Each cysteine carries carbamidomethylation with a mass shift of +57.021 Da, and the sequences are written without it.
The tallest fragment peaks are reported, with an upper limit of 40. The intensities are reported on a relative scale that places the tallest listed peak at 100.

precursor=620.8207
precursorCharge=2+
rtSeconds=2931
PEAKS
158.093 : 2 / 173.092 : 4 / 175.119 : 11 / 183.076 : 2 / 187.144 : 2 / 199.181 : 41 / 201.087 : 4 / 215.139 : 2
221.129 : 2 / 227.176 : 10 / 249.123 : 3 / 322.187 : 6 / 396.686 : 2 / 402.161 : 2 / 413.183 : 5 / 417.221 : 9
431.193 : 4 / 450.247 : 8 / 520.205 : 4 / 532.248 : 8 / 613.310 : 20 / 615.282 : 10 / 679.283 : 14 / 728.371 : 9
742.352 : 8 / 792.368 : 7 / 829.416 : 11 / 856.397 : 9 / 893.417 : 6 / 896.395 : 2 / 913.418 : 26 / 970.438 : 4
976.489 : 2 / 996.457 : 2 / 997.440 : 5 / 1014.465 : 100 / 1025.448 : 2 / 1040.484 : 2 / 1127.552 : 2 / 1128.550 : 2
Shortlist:
1. LITGNEYQFR	99%
Modifications: none; Calculated monoisotopic mass: 1239.6248 Da; Precursor error: +1.7 ppm; Share of listed intensity explained: 69%; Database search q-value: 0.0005; Protein: Titin (Ttn, A2ASS6); Protein positions: 29905-29914; Species: Mus musculus
Fragment annotation: {"y1-NH3": 158.093, "y1": 175.119, "int(IT-CO)": 187.144, "a2": 199.181, "int(IT)": 215.139, "b2": 227.176, "y2": 322.187, "int(TGNE)": 402.161, "y3": 450.247, "y4": 613.310, "y5": 742.352, "y6": 856.397, "y7-NH3": 896.395, "y7": 913.418, "y8-H2O": 996.457, "y8-NH3": 997.440, "y8": 1014.465, "y9": 1127.552, "y9 M+1": 1128.550}
Apparently also in the isolation window: EAFTIM[Oxidation]DQNR (2+), giving b2 201.087, y3 417.221, y4 532.248, y5 679.283, y6 792.368, y7 893.417, y8 1040.484

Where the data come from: Sample source (organism): Mus musculus. Experimental condition: material: soleus muscle fiber sarcoplasm, laser-microdissected; extract: tryptic digest. Digestion protease: trypsin. Instrument for these spectra: Q Exactive.